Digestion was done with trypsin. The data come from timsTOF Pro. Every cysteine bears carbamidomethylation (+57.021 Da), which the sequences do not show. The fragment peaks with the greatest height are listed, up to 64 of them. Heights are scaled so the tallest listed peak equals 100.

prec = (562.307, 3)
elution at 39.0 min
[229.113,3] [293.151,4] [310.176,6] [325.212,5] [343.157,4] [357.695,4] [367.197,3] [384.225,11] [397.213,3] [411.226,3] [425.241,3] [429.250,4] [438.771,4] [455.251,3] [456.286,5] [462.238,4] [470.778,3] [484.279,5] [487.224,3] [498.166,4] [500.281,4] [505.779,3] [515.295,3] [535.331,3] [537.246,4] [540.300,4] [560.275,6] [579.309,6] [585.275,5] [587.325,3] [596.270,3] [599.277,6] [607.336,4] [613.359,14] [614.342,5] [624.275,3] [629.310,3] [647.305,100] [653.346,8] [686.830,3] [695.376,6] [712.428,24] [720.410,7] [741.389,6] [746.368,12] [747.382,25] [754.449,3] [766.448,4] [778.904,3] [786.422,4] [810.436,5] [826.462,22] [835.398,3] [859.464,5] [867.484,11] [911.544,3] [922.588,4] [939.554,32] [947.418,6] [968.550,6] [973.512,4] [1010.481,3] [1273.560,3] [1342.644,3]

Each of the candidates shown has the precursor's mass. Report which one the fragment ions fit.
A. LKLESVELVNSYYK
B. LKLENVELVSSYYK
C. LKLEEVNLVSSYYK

Option C, LKLEEVNLVSSYYK. Matched b and y ions per candidate: 3 for A, 8 for B and 11 for C.

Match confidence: 99%
Ions assigned: {"y5": 647.305, "b8": 939.554, "b6": 712.428, "b7": 826.462, "b5": 613.359, "y6": 746.368, "y2": 310.176, "y4": 560.275, "y7": 859.464, "y13^2+": 786.422, "y2-NH3": 293.151, "y8": 973.512}